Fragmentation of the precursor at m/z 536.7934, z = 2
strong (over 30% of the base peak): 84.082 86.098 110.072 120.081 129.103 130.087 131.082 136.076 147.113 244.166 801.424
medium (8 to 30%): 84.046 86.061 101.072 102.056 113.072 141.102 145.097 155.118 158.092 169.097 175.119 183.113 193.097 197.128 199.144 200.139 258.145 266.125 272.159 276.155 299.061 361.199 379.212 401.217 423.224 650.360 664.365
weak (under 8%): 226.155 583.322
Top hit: [+57.0215]-TLHQIFEK (40%)
Fragment matches:
y1	147.113
y2	276.155
y3	423.224
y5	664.365
y6	801.424
y6 2+	401.217
b2	272.159
b5	650.360
y1-H2O	129.103
y1-NH3	130.087
y2-H2O	258.145
a1	131.082
a2	244.166
int(HQ)	266.125
immonium E-H2O	84.046
immonium K-NH3	84.082
immonium L/I	86.098
immonium Q	101.072
immonium E	102.056
immonium H	110.072
immonium F	120.081

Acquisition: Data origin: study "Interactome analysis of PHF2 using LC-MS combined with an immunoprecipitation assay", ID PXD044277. Sampled organism(s): Homo sapiens. The sample: strain: HepG2; material: cells; genotype: overexpression of Flag/SBP-tagged PHF2; extract: anti-Flag affinity pull-down; treatment: bait: Flag/SBP-PHF2. The protease used was trypsin. Instrument: Q Exactive (fragmentation by HCD).